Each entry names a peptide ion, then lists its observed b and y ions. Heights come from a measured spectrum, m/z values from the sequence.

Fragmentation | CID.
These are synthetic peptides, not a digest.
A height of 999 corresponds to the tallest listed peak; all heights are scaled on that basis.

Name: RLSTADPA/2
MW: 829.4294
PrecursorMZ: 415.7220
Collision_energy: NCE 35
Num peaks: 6
187.108 609 y2
302.135 100 y3
357.224 10 b3
371.198 300 b7(2+)
529.309 100 b5
644.336 999 b6

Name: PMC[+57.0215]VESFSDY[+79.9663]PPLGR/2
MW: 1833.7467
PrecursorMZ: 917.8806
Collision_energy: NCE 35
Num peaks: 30
345.224 20 y3
389.131 270 b3
442.277 70 y4
449.197 20 y7(2+)
488.200 170 b4
492.713 20 y8(2+)
539.330 999 y5
566.247 20 y9(2+)
609.763 30 y10(2+)
617.242 300 b5
674.284 60 y11(2+)
704.274 250 b6
723.819 40 y12(2+)
782.360 769 y6
803.834 160 y13(2+)
851.343 250 b7
869.354 220 y14(2+)
897.387 360 y7
938.375 70 b8
984.419 849 y8
1053.402 410 b9
1131.487 440 y9
1218.519 689 y10
1296.431 440 b10
1347.562 210 y11
1393.484 40 b11
1446.630 190 y12
1603.621 120 b13
1606.661 50 y13
1660.642 50 b14

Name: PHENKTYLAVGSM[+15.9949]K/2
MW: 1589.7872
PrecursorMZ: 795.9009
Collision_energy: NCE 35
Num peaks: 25
235.119 230 b2
364.162 154 b3
381.180 154 y3
438.202 461 y4
478.204 77 b4
537.270 230 y5
577.304 77 b10(2+)
606.299 307 b5
608.307 307 y6
649.330 230 b12(2+)
678.845 77 y12(2+)
707.347 77 b6
721.391 230 y7
722.848 77 b13(2+)
747.375 999 y13(2+)
870.410 154 b7
884.455 307 y8
983.495 307 b8
985.502 538 y9
1054.532 384 b9
1113.597 154 y10
1153.600 845 b10
1210.621 154 b11
1227.640 307 y11
1356.683 538 y12

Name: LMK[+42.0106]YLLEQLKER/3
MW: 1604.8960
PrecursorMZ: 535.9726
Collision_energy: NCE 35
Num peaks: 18
216.632 70 y3(2+)
245.132 30 b2
304.162 10 y2
401.725 20 y6(2+)
415.237 110 b3
432.257 20 y3
458.267 60 y7(2+)
514.809 90 y8(2+)
545.341 20 y4
578.301 10 b4
596.340 450 y9(2+)
673.399 20 y5
681.393 999 y10(2+)
691.385 20 b5
746.913 250 y11(2+)
802.442 20 y6
804.469 20 b6
915.526 10 y7

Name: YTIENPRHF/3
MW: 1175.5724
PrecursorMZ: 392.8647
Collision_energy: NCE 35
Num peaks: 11
166.086 30 y1
265.118 140 b2
278.653 20 y4(2+)
335.675 60 y5(2+)
378.202 110 b3
400.196 30 y6(2+)
456.738 999 y7(2+)
506.254 30 b8(2+)
507.245 470 b4
556.299 20 y4
670.342 20 y5

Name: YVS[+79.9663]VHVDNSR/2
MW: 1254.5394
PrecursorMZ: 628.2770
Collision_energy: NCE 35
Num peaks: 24
262.151 40 y2
263.139 140 b2
295.648 10 y5(2+)
333.636 50 b5(2+)
364.178 80 y6(2+)
376.194 330 y3
383.170 10 b6(2+)
413.712 110 y7(2+)
430.137 140 b3
440.684 719 b7(2+)
491.221 400 y4
497.705 919 b8(2+)
529.206 40 b4
541.221 30 b9(2+)
546.745 40 y9(2+)
590.289 430 y5
666.265 120 b5
727.348 999 y6
765.333 120 b6
826.417 260 y7
880.360 110 b7
993.415 160 y8
994.403 90 b8
1081.435 10 b9

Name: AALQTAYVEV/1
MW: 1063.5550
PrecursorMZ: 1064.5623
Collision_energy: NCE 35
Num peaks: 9
485.272 60 b5
556.309 140 b6
580.298 10 y5
681.345 60 y6
719.372 390 b7
809.404 40 y7
818.441 999 b8
922.488 40 y8
947.483 829 b9

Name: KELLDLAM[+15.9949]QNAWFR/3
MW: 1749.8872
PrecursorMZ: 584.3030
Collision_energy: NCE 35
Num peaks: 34
175.119 60 y1
242.660 20 b4(2+)
258.145 50 b2
300.174 10 b5(2+)
322.187 480 y2
347.177 40 y5(2+)
356.716 30 b6(2+)
371.229 90 b3
392.234 130 b7(2+)
411.206 110 y6(2+)
465.752 559 b8(2+)
484.313 909 b4
508.267 999 y3
520.243 440 y8(2+)
529.781 240 b9(2+)
576.785 80 y9(2+)
579.304 370 y4
599.340 280 b5
622.321 619 b11(2+)
634.298 260 y10(2+)
690.840 110 y11(2+)
693.347 589 y5
712.424 430 b6
715.361 350 b12(2+)
747.382 80 y12(2+)
783.461 719 b7
788.895 290 b13(2+)
811.903 70 y13(2+)
821.405 500 y6
930.496 180 b8
968.441 130 y7
1039.478 10 y8
1058.555 40 b9
1243.635 10 b11

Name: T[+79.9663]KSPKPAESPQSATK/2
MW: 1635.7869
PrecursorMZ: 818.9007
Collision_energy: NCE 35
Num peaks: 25
248.160 20 y2
310.116 50 b2
319.198 10 y3
397.148 90 b3
406.230 60 y4
508.256 10 y10(2+)
534.288 20 y5
572.304 40 y11(2+)
620.830 280 y12(2+)
622.296 100 b5
631.341 70 y6
664.346 999 y13(2+)
695.324 50 b13(2+)
718.373 280 y7
719.349 150 b6
728.394 659 y14(2+)
745.848 110 b14(2+)
790.386 10 b7
847.416 40 y8
919.428 90 b8
1015.505 360 y10
1103.513 20 b10
1240.653 699 y12
1327.685 390 y13
1389.641 40 b13

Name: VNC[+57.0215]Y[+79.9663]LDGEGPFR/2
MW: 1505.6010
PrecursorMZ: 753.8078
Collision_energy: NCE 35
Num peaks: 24
214.119 10 b2
322.187 10 y2
331.666 10 y6(2+)
374.149 70 b3
389.180 10 y7(2+)
419.240 160 y3
445.722 20 y8(2+)
476.262 669 y4
567.237 20 y9(2+)
605.304 130 y5
617.179 140 b4
647.252 999 y10(2+)
662.326 509 y6
704.274 410 y11(2+)
730.263 250 b5
777.353 440 y7
845.290 250 b6
890.437 370 y8
902.311 50 b7
1031.354 270 b8
1088.375 100 b9
1133.466 230 y9
1293.497 180 y10
1332.497 70 b11

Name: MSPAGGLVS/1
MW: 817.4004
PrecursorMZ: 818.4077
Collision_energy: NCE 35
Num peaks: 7
432.245 10 y5
444.191 10 b5
501.213 30 b6
600.335 569 y7
614.297 360 b7
687.367 20 y8
713.365 999 b8